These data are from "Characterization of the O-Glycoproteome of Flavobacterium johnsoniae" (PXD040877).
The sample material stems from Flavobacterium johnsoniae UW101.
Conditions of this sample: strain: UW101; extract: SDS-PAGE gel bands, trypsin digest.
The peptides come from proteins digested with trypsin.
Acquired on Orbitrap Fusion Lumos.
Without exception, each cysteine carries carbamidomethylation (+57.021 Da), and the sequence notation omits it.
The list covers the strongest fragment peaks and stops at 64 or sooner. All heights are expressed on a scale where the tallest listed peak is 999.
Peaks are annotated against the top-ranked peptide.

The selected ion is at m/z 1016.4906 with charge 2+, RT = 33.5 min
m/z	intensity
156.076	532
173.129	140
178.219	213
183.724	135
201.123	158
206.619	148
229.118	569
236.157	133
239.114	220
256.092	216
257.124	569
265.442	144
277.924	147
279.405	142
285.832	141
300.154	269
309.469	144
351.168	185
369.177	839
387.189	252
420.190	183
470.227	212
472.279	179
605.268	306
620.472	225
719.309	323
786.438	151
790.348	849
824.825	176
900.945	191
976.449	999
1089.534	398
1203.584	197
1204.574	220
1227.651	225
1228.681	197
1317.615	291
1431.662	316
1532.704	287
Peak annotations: y1 (156.08) | y2 (257.12) | y3 (420.19) | y5 (605.27) | y6 (719.31) | y7 (790.35) | y9 (976.45) | y10 (1089.53) | y11 (1203.58) | y12 (1317.62) | y13 (1431.66) | y14 (1532.70) | b2 (229.12) | b3 (300.15) | b4 (387.19) | y2-H2O (239.11) | b4-H2O (369.18) | a2 (201.12)
Best hit: IDASITNNNISVANNAYTH
Match confidence: near certain, 99%
Elemental formula: C85H134N26O32
Calculated mass: 2030.9657 Da
Error: +0.4 ppm
Matched intensity: 67%
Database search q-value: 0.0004
Protein: Conserved repeat domain protein (Fjoh_2687, A5FGF2)
Organism: Flavobacterium johnsoniae
Measured neutral mass: 2030.967 Da
Stretches of unproven order: I1-D2, S11-V12, N15-A16